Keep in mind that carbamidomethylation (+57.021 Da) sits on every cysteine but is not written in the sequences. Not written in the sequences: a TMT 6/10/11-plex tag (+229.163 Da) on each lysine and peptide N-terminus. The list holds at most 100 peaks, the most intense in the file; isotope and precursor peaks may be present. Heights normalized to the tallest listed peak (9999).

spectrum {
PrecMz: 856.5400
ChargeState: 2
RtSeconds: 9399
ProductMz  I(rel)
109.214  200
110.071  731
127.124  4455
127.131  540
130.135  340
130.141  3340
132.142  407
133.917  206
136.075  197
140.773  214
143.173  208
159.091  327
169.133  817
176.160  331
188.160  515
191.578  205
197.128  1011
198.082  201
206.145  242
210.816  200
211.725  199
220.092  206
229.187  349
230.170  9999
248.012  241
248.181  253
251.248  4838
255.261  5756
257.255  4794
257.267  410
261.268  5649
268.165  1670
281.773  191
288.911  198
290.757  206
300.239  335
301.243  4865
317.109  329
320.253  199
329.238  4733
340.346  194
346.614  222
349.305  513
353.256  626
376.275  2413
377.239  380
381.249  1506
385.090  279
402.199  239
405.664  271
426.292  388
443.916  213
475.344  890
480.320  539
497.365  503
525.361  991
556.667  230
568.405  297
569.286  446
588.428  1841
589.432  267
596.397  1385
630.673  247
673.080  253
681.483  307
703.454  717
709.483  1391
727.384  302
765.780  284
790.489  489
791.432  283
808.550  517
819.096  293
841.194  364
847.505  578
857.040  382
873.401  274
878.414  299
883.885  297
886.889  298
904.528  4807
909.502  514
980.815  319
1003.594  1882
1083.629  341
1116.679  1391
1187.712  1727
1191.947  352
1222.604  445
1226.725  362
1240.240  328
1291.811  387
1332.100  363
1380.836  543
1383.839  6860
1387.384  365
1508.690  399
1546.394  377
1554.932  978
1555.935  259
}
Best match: VPVALVGGSDLVK, 99%
Theoretical neutral mass: 1711.0650 Da
Mass error: +0.3 ppm
Explained intensity: 59%
Cleavages seen: 12 of 12
Source protein: Phosphomannomutase (MGAL_10B014054, A0A8B6DHY4)
Protein positions: 42-54
Protein's organism: Mytilus galloprovincialis
Residues the ladder does not order: none
Ion assignments: 230.170 is intact tag; 1383.839 is y12; 301.243 is a1; 904.528 is y7; 329.238 is b1; 127.124 is reporter; 130.141 is reporter; 376.275 is y1; 1003.594 is y8; 588.428 is y3; 1187.712 is y10; 268.165 is internal PVA; 381.249 is internal PVAL; 709.483 is b5; 1116.679 is y9; 596.397 is b4; 525.361 is b3; 475.344 is y2; 703.454 is y4; 847.505 is y6; 127.131 is reporter; 480.320 is internal PVALV; 808.550 is b6; 497.365 is a3; 790.489 is y5; 426.292 is b2; 130.135 is reporter; 317.109 is internal GGSD; 681.483 is a5; 568.405 is a4; 589.432 is y3 M+1

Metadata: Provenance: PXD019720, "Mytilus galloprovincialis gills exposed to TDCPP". Species sampled: Mytilus galloprovincialis. The sample: run type: fraction series; material: gills; mixed conditions: control, solvent control (acetone) and TDCPP 10 µg/L at 7 and 28 days; extract: high pH reversed-phase peptide fraction; fraction: fraction 7. Proteolysis: trypsin. Instrument: LTQ Orbitrap Elite.